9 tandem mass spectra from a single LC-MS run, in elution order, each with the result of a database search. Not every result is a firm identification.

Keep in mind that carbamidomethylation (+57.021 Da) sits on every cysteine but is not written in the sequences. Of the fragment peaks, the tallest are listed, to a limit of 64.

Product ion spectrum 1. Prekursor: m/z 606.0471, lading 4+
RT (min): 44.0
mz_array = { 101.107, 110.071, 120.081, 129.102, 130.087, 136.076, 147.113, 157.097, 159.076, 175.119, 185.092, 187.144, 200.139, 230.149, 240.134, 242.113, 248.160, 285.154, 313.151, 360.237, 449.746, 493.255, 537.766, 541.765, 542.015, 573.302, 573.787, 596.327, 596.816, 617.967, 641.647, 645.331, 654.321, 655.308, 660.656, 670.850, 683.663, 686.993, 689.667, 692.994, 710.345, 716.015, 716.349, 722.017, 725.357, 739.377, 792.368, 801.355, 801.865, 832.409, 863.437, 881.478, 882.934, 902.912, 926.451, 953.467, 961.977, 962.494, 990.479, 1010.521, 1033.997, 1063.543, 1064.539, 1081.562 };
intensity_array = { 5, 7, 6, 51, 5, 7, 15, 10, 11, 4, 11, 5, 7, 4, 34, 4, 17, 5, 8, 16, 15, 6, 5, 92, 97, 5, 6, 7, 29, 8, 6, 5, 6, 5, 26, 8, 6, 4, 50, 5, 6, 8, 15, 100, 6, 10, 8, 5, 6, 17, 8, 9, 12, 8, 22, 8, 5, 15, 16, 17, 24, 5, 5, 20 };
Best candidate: no confident match

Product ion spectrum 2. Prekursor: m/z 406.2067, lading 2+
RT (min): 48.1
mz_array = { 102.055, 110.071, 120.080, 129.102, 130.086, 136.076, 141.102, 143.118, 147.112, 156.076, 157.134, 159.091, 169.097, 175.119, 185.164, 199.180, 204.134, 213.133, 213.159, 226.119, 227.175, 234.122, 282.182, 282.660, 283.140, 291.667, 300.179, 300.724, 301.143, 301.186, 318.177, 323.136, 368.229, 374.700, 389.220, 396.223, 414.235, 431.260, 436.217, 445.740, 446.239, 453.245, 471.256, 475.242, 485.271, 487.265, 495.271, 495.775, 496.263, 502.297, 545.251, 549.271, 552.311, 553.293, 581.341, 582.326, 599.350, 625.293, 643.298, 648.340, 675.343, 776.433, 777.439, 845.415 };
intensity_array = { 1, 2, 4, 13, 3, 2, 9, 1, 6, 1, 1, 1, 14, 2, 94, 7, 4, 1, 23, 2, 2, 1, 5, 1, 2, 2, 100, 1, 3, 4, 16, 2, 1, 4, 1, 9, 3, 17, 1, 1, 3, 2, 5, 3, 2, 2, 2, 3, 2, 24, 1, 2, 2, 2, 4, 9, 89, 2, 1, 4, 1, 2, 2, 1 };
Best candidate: HDLQNGK
ID confidence: low
Marked peaks: {"110.071": "immonium H", "129.102": "y1-H2O", "130.086": "y1-NH3", "147.112": "y1", "204.134": "y2", "318.177": "y3", "446.239": "y4"}

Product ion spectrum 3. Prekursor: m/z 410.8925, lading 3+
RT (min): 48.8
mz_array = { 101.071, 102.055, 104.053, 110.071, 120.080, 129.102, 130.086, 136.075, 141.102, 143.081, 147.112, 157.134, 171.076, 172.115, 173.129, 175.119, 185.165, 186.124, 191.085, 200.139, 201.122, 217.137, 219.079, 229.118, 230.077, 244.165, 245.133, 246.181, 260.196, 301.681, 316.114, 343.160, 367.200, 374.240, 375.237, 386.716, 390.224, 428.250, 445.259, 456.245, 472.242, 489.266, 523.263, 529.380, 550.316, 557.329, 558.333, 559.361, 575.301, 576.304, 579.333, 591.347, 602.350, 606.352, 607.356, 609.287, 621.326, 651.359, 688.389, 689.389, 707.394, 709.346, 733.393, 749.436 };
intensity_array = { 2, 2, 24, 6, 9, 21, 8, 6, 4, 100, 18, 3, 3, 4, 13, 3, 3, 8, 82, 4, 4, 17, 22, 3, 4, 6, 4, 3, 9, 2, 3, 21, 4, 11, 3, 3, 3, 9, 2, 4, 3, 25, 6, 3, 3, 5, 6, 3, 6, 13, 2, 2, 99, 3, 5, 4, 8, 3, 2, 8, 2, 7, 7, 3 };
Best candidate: KLNSEGIDLNK
ID confidence: low
Marked peaks: {"102.055": "immonium E", "129.102": "y1-H2O", "130.086": "y1-NH3", "147.112": "y1", "301.681": "y5++", "343.160": "int DLN", "374.240": "y3", "456.245": "int IDLN", "472.242": "y4-NH3", "489.266": "y4", "602.350": "y5"}

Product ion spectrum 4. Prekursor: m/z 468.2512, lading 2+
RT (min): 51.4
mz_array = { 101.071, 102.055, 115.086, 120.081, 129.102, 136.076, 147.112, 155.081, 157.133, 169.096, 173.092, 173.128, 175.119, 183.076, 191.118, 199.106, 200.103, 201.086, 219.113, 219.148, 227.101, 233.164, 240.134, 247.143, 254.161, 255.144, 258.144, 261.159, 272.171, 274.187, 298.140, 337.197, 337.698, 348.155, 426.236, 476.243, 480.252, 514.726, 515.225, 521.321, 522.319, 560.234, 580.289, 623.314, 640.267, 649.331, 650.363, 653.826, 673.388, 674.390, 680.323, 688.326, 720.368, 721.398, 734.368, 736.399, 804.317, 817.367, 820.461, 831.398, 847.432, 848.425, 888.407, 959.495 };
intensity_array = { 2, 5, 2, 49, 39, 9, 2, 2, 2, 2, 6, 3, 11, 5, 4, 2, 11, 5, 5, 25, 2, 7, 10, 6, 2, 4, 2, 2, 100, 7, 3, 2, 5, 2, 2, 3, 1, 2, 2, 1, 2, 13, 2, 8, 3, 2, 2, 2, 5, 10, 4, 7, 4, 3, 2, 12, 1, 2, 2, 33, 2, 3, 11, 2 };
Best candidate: AQIFSDVR
ID confidence: moderate
Marked peaks: {"101.071": "immonium Q", "120.081": "immonium F", "175.119": "y1", "183.076": "b2-NH3", "200.103": "b2", "274.187": "y2", "476.243": "y4", "623.314": "y5", "736.399": "y6", "847.432": "y7-NH3"}
Another precursor seems to contribute: QADREGYPEVAEAFKR (4+), giving y4 521.321, y5 650.363, y6 721.398, y7 820.461

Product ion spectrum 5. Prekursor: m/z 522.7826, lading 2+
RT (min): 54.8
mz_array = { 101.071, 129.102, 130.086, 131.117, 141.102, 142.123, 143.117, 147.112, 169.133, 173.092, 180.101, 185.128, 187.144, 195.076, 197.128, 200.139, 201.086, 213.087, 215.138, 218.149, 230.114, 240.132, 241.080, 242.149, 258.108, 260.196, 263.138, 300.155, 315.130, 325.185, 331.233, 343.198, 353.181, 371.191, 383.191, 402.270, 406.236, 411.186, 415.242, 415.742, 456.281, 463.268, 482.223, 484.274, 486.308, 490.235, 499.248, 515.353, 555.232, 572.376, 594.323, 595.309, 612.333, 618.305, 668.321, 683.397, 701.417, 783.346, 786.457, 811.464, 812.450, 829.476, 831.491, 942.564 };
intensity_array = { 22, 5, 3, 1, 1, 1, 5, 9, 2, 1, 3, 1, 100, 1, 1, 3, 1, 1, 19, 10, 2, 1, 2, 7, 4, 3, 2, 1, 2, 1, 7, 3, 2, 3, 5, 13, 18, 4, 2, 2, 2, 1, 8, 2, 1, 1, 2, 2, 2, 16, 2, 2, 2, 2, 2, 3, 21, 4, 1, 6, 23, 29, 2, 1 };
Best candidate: none found
Seems to contain ions of: TLQEGIALAK (2+), giving y1 147.112, b2 215.138, y2 218.149, y3 331.233, b3 343.198, y4 402.270, y5 515.353, y6 572.376, y7 701.417, y8 829.476, y9 942.564

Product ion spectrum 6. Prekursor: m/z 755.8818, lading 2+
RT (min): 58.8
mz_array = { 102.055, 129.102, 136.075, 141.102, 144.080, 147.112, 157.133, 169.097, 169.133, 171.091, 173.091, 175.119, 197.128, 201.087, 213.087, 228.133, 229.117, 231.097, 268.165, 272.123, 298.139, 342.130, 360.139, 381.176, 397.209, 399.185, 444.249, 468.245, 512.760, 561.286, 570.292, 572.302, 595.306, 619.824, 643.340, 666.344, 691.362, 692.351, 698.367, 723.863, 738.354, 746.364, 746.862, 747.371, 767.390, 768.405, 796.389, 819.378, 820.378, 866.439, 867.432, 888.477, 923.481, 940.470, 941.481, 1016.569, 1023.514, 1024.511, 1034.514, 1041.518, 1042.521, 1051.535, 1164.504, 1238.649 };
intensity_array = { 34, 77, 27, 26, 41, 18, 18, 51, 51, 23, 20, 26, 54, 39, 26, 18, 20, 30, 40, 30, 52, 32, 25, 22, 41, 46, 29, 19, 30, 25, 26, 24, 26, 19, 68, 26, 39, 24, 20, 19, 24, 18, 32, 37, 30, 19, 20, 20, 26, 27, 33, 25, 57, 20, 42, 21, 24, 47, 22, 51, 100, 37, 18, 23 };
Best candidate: no reliable match
Seems to contain ions of: ETEVQGVTAYADVK (2+), giving y1 147.112, b2 231.097, b3 360.139, y5 595.306, y6 666.344, y7 767.390, y9 923.481, y10 1051.535

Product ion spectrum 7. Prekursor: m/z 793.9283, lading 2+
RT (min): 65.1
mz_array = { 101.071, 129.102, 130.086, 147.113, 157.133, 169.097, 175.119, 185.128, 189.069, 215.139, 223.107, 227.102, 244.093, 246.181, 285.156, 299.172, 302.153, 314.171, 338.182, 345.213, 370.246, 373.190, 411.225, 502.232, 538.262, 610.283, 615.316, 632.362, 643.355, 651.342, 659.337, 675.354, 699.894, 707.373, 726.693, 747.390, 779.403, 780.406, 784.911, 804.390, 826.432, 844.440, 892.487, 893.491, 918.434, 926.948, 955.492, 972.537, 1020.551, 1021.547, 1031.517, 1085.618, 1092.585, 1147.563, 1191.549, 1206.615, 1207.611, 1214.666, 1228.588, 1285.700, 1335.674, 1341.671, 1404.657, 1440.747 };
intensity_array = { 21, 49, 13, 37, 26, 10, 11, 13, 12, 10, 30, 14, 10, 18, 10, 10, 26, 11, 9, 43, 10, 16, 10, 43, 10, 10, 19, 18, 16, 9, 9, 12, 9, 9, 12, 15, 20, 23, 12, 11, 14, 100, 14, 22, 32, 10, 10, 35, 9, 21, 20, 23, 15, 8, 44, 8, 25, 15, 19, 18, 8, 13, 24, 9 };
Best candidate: unidentified
Seems to contain ions of: AIGGVCLNEGCIPTK (2+), giving y1 147.113, b2 185.128, b4 299.172, y3 345.213, y7 804.390, y8 918.434, y9 1031.517, y10 1191.549, y13 1404.657

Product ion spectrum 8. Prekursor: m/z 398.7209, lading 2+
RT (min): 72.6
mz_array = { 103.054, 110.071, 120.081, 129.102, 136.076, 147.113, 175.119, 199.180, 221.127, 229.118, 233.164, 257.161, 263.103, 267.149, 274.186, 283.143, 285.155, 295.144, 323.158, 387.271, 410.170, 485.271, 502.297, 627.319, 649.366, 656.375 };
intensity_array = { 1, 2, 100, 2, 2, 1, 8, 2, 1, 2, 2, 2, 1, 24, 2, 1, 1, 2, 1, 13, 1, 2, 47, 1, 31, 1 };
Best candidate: no confident match

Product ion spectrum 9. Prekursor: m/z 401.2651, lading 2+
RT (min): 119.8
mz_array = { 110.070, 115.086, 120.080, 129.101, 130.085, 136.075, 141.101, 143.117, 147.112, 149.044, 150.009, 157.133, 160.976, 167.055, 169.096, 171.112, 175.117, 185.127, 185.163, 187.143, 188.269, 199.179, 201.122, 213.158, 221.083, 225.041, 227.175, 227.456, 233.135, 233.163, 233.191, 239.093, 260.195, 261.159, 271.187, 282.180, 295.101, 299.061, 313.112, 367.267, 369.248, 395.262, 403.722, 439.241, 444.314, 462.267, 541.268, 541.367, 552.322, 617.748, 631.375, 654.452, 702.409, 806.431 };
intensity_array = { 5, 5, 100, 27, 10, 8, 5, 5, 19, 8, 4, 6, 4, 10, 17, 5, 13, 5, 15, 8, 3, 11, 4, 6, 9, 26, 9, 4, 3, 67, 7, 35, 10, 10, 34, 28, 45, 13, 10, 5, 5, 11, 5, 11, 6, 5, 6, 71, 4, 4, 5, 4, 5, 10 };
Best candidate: FLPAILK
ID confidence: moderate
Marked peaks: {"120.080": "immonium F", "129.101": "y1-H2O", "130.085": "y1-NH3", "141.101": "int PA-CO", "147.112": "y1", "157.133": "int AI-CO", "169.096": "int PA", "185.127": "int AI", "199.179": "int IL-CO", "227.175": "int IL", "233.163": "a2", "260.195": "y2", "261.159": "b2", "271.187": "y5++", "282.180": "int LPA", "395.262": "int LPAI", "444.314": "y4", "541.367": "y5", "654.452": "y6"}

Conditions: The digest was prepared with trypsin. The mass spectrometer used was Orbitrap Exploris 480, with HCD as the fragmentation method.